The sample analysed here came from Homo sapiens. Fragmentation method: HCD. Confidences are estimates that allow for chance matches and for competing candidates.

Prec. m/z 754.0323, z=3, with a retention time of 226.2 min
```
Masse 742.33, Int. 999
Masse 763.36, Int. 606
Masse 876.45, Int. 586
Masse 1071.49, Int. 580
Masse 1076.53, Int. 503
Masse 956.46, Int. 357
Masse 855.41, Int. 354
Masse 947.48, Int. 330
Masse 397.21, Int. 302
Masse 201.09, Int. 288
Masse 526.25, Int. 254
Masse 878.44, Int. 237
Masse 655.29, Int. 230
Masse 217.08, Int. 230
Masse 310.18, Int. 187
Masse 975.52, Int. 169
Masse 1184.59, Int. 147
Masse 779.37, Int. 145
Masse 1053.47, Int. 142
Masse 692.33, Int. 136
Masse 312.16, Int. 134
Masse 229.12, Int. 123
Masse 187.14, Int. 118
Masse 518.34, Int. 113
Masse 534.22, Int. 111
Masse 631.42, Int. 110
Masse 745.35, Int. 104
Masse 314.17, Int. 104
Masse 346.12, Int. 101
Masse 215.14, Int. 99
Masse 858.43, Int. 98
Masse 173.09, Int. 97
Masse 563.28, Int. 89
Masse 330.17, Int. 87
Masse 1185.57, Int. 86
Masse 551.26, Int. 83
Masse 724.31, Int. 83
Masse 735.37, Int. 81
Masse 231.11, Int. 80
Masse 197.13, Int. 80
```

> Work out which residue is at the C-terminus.
Lysine, K.

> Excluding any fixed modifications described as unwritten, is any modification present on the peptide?
No, there is none to report.

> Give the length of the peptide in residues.
Peptide length = 20 residues.

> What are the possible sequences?
KTAFDEAIAELDTLSEESYK
Confidence: 99%

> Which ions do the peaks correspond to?
int(TA) 173.09, int(TL-28) 187.14, int(TL-18) 197.13, int(EA) 201.09, int(TL) 215.14, int(DT) 217.08, int(LD) 229.12, y2 310.18, int(LDT-18) 312.16, int(EAI) 314.17, int(LDT) 330.17, int(SEE) 346.12, y3 397.21, y4 526.25, b5 563.28, y5 655.29, b6 692.33, y6-18 724.31, a7 735.37, y6 742.33, b7-18 745.35, b7 763.36, y7 855.41, b8-18 858.43, b8 876.45, b9 947.48, y8 956.46, y9-18 1053.47, y9 1071.49, b10 1076.53

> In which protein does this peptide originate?
14-3-3 protein zeta/delta (YWHAZ, P63104), residues 193 to 212.

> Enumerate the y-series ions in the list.
y2, y3, y4, y5, y6, y7, y8 and y9.

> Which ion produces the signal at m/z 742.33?
Ion y6 is the peak at m/z 742.33: the last 6 residues (SEESYK), charge 1+.